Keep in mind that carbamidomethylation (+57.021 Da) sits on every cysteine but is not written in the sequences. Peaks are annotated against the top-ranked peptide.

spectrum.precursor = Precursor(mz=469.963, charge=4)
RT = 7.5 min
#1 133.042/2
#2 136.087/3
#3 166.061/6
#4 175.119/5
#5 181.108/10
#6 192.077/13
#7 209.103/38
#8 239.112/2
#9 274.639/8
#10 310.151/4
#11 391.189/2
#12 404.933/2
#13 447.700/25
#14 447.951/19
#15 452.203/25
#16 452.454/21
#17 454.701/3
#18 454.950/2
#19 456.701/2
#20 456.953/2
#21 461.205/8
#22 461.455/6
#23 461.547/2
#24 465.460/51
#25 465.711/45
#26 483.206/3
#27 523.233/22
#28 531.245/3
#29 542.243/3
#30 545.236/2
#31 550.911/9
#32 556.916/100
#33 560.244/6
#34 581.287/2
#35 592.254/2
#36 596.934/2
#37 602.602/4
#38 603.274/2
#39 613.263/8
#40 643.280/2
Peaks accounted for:
| m/z | ion |
|---|---|
| 133.042 | immonium C(cam) |
| 175.119 | y(1) |
| 181.108 | a(2) |
| 209.103 | b(2) |
| 239.112 | int. HT |
| 274.639 | y(4)^2+ |
| 310.151 | b(3) |
| 452.203 | y(15)^4+ |
| 452.454 | y(15)^4+ isotope |
| 465.460 | precursor-H2O^4+ |
| 465.711 | precursor-NH3^4+ |
| 483.206 | y(8)^2+ |
| 523.233 | y(13)^3+ |
| 531.245 | y(4)-NH3 |
| 556.916 | y(14)^3+ |
| 592.254 | b(11)-NH3^2+ |
| 602.602 | y(15)^3+ |
| 613.263 | y(10)^2+ |
Top candidate: AHTGERPYACGECGRR
Estimated probability: 0.99
Modifications: only the fixed ones
Chemical formula: C74H117N29O25S2
Bond coverage: 7 of 15
Protein: Zinc finger protein 316 (ZNF316, A6NFI3)
Residues: 796-811
Protein's organism: Homo sapiens
Observed mass: 1875.823 Da
Stretches of unproven order: G4-R6, P7-Y8, A9-E12, C13-R15

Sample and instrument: The sample analysed here came from Homo sapiens. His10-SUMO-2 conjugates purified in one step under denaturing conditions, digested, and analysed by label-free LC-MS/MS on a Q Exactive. Sample details: strain: U2OS; extract: His10-SUMO-2 conjugate purification (denaturing). Protein cleavage by trypsin. Fragmentation mode: HCD.